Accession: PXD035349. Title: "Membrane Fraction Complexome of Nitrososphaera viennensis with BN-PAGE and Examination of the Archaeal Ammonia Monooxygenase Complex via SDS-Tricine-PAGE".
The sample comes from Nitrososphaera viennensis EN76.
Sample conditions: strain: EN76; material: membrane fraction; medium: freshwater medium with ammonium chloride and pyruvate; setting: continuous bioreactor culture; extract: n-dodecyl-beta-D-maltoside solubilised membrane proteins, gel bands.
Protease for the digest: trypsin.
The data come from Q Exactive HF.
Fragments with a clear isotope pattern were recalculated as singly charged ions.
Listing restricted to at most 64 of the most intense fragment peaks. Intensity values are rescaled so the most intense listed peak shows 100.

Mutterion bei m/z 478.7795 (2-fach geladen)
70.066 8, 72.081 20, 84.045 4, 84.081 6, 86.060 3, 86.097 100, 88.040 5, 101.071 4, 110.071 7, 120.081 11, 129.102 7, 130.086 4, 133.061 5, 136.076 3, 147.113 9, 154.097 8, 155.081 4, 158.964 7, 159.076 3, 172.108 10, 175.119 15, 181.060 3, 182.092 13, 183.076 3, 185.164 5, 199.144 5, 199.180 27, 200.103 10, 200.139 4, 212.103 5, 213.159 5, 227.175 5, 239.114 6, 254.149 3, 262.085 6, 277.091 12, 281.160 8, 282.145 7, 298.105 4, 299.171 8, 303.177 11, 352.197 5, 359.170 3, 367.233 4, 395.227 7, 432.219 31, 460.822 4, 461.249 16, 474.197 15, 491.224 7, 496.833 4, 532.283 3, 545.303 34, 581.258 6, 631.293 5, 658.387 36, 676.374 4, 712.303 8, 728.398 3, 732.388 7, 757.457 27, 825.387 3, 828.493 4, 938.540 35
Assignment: QAVLIEAGR
How sure: very high, 99%
Alternatives: nothing close
Modified residues: none | Theoretical neutral mass: 955.5451 Da | Intensity explained: 59% | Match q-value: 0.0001 | From protein: Putative FAD-dependent, fixCX-like electron-transfer flavoprotein (fixC, A0A060HIH7) | Organism: Nitrososphaera viennensis | Residues the ladder does not order: A7-G8
Interpreted peaks:
V immonium 72.081
E-H2O immonium 84.045
L/I immonium 86.097
a1 101.071
a2 172.108
y1 175.119
b2-H2O 182.092
b2-NH3 183.076
VL-CO internal 185.164
LI-CO internal 199.180
b2 200.103
VL internal 213.159
LI internal 227.175
b3-H2O 281.160
b3-NH3 282.145
b3 299.171
y3 303.177
b4-NH3 395.227
y4 432.219
y5 545.303
y6 658.387
y7 757.457
y8 828.493